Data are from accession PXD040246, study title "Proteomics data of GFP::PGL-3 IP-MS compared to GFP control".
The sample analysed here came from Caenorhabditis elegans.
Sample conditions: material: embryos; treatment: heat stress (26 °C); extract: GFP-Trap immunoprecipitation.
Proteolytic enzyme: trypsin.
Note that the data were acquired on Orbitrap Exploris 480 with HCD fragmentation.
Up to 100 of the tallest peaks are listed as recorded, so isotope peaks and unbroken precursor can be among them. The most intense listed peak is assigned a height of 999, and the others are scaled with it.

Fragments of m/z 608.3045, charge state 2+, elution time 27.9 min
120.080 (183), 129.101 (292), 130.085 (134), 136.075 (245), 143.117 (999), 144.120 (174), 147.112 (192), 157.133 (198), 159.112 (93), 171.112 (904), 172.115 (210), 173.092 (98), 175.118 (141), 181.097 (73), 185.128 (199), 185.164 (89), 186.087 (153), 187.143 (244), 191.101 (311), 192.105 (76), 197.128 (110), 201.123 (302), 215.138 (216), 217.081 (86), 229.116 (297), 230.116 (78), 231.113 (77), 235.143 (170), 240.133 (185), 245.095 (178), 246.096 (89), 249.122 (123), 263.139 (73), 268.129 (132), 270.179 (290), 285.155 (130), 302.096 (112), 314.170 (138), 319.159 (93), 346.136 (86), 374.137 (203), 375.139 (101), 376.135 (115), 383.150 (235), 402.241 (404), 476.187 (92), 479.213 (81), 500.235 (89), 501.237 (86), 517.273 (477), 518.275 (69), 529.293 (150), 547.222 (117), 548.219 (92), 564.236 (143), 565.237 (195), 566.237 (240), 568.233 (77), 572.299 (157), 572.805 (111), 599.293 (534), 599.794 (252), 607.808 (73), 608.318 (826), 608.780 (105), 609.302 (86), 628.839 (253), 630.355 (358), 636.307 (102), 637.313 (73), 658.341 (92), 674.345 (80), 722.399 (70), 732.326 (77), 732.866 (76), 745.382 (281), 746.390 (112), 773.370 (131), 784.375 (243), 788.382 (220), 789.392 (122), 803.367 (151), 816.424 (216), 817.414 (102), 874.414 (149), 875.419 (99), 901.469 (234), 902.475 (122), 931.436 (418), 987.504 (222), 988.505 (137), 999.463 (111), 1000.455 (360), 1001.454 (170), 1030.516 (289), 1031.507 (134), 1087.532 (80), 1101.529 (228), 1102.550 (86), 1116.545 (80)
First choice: VELTDEPIDGK (high, 90%)
Modifications: none | Chemical formula: C52H86N12O21 | Mass error: -7.1 ppm | Bond coverage: 9 of 10 | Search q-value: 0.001 | From protein: Nuclear pore complex protein 15 (npp-15, P34343) | Species: Caenorhabditis elegans | Neutral mass: 1214.594 Da
Annotated peaks:
147.11 y(1)
319.16 y(3)
529.29 y(5)
658.34 y(6)
773.37 y(7)
874.41 y(8)
987.50 y(9)
1116.55 y(10)
229.12 b(2)
784.38 b(7)
129.10 y(1)-H2O
130.09 y(1)-NH3
201.12 a(2)
599.29 precursor-H2O++
599.79 precursor-H2O++ isotope
875.42 y(8) isotope
988.51 y(9) isotope